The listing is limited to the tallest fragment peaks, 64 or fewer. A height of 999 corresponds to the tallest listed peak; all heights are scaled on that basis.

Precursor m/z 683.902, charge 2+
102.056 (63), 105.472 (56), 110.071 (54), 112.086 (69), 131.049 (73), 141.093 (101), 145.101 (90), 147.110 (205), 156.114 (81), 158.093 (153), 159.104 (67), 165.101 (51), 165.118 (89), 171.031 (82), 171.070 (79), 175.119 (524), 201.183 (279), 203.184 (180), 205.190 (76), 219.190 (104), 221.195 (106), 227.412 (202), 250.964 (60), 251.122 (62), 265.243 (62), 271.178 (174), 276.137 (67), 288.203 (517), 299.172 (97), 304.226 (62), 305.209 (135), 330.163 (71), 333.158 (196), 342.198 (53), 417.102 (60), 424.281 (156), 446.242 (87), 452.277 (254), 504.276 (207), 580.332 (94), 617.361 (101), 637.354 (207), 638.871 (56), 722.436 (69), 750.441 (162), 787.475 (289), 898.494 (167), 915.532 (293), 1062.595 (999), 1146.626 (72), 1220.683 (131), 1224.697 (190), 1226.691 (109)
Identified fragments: 1062.60 = b7-NH3, 175.12 = y1, 288.20 = y2, 915.53 = y8, 787.48 = y7, 452.28 = b1, 504.28 = y4, 637.35 = b3, 271.18 = y2-NH3, 898.49 = y8-NH3, 750.44 = b4, 424.28 = a1, 158.09 = y1-NH3, 617.36 = y5, 299.17 = int(QGL), 580.33 = b2, 330.16 = int(ISE), 112.09 = immonium R-NH3, 102.06 = immonium E
First choice: [+304.2054]-FQGLISELR [0.99]
Elemental formula: C55[13C]7H103N16[15N]O17
Matched intensity: 57%
Backbone bonds with an ion: 7 of 8
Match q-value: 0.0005
Precursor neutral mass: 1365.789 Da

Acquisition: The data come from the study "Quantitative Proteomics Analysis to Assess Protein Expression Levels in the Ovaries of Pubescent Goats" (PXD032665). Species sampled: Capra hircus. Recorded for this sample: strain: Anhui white goat; material: ovary; itraq mix: prepubertal and pubertal ovaries. Digestion protease: trypsin. Instrument for these spectra: Q Exactive HF.